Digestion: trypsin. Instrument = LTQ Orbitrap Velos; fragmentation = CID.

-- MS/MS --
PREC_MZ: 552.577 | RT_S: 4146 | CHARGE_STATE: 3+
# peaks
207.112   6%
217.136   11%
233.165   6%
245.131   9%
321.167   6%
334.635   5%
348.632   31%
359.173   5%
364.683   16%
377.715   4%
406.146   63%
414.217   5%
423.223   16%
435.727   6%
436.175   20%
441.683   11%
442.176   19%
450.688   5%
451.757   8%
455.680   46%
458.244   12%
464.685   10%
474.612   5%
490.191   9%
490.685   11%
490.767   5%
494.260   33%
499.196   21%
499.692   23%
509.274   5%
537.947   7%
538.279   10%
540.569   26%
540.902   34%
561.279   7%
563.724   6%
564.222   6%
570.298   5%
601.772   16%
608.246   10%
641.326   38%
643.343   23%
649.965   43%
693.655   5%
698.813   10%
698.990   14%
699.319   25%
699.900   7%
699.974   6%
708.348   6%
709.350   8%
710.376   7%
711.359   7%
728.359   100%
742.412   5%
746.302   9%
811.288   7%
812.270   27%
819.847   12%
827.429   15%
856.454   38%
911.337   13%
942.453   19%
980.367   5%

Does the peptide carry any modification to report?
Negative.

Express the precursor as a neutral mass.
Neutral mass: 1654.709 Da; formula: (m/z − 1.00728) × 3.

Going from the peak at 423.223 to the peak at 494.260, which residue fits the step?
The residue matching the gap of 71.037 is alanine (A), residue mass 71.037.

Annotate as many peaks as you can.
y_3 = 423.223, y_4 = 494.260, y_5 = 641.326, y_5 2+ = 321.167, y_6 = 728.359, y_6 2+ = 364.683, y_7 = 827.429, y_7 2+ = 414.217, y_8 = 942.453, y_10 2+ = 601.772, y_12 2+ = 698.813, b_8 2+ = 464.685, b_4-H2O = 436.175, b_6-H2O 2+ = 348.632, b_7-H2O = 811.288, b_7-NH3 = 812.270, b_7-H2O 2+ = 406.146, b_8-NH3 = 911.337, b_8-H2O 2+ = 455.680, b_9-H2O 2+ = 499.196, b_9-NH3 2+ = 499.692, b_11-H2O 2+ = 608.246, b_13-H2O 2+ = 746.302

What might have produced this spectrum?
1. QMGHMEDVSFAFEK | confident

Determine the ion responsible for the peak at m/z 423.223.
At m/z 423.223: y_3, corresponding to the last 3 residues (FEK), charge 1+.